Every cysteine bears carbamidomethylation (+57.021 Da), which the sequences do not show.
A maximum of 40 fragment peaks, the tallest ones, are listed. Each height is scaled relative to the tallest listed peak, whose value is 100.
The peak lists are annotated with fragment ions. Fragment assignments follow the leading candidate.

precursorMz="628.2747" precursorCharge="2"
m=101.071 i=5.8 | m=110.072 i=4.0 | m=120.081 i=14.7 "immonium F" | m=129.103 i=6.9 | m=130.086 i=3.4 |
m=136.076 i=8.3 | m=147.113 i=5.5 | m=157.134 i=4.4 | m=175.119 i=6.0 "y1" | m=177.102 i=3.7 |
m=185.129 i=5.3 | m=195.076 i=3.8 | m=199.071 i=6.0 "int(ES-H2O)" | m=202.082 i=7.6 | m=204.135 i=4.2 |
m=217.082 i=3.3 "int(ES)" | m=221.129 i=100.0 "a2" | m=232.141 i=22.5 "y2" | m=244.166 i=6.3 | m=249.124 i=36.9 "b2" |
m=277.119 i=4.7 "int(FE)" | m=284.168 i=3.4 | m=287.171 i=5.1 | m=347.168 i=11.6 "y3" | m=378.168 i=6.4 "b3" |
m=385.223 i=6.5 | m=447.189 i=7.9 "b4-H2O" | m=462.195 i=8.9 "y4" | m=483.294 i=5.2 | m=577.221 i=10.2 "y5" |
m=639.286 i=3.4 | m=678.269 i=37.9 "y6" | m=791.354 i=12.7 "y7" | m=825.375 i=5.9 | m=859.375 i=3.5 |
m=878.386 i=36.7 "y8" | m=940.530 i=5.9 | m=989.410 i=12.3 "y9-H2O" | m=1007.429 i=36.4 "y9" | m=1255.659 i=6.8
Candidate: TFESITDDDGR
Probability: 0.99
Elemental formula: C51H78N14O23; Mass error: -1.3 ppm; Intensity explained: 77%; Cleavages seen: 9 of 10; From protein: 5-hydroxyisourate hydrolase (BJF96_g7031, A0A2J8CUS9); Protein positions: 49-59; Taxon: Verticillium dahliae; Precursor neutral mass: 1254.535 Da; Residues the ladder does not order: T1-F2

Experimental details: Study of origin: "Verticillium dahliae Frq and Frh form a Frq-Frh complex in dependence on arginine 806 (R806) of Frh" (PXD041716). Material from Verticillium dahliae JR2 was analysed. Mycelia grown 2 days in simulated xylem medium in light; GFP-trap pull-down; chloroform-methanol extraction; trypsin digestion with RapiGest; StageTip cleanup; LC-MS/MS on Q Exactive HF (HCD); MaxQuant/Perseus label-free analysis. The sample: strain: JR2; material: mycelium; medium: simulated xylem medium; time: 2 days; extract: GFP pull-down eluate. Protein digestion was performed with trypsin. Spectrometer: Q Exactive HF. These are deconvoluted peaks, so an ion of higher charge, the precursor included, can appear at its 1+ m/z.